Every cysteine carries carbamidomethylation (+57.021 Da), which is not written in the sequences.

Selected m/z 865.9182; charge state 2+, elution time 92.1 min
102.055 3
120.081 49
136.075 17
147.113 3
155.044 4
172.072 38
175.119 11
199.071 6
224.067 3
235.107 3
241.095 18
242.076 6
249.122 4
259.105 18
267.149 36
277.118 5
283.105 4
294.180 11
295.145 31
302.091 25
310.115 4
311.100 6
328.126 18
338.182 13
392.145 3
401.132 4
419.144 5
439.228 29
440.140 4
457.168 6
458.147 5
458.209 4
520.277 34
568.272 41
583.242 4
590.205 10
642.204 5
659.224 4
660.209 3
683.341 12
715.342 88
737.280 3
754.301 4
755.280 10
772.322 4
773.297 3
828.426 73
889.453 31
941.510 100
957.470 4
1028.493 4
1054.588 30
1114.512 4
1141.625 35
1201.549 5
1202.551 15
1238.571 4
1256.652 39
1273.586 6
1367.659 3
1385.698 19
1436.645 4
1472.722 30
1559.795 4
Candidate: NGSSEDSILLFETYR
Estimated confidence: 99%
Runners-up: none close
Mass error: +3.4 ppm
Explained intensity: 70%
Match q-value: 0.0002
Precursor neutral mass: 1729.822 Da
Stretches of unproven order: N1-G2
Peaks accounted for: 102.055 Imm-E, 120.081 Imm-F, 136.075 Imm-Y, 155.044 b2-NH3, 172.072 b2, 175.119 y1, 241.095 b3-H2O, 242.076 b3-NH3, 249.122 int. FE-CO, 259.105 b3, 277.118 int. FE, 328.126 b4-H2O, 338.182 y2, 419.144 int. SSED, 439.228 y3, 457.168 b5-H2O, 458.147 b5-NH3, 568.272 y4, 590.205 b6, 659.224 b7-H2O, 660.209 b7-NH3, 715.342 y5, 773.297 b8-NH3, 828.426 y6, 941.510 y7, 1054.588 y8, 1141.625 y9, 1256.652 y10, 1385.698 y11, 1472.722 y12
Likely co-fragmented peptide: FFYASSACIYPEFK/2 at m/z 865.40, with 147.113 y1, 294.180 y2, 295.145 b2, 458.209 b3, 520.277 y4, 683.341 y5, 1201.549 y10

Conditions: Sample organism: Arabidopsis thaliana. Experimental condition: strain: Columbia-0; genotype: wild type. Enzyme: trypsin. Acquisition details: instrument Q Exactive HF, fragmentation HCD.